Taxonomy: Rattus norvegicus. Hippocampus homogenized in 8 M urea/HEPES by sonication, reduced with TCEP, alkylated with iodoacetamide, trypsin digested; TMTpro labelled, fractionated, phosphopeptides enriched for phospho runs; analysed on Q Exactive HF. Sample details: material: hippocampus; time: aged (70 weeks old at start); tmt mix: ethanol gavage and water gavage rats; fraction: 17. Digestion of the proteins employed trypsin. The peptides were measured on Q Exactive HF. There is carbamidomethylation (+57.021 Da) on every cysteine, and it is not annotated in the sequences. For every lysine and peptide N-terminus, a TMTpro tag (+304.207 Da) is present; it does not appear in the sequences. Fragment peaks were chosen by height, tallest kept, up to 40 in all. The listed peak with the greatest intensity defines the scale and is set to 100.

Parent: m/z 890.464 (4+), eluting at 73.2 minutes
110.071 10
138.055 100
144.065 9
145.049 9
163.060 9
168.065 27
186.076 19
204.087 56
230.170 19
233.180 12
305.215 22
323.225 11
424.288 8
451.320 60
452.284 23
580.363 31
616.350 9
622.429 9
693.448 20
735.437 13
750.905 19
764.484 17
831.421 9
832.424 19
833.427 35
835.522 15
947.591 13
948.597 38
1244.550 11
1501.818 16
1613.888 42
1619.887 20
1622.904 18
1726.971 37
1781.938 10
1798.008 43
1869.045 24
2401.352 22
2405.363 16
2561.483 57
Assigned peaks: no assignments
Sequence: no confident match
Precursor neutral mass: 3557.827 Da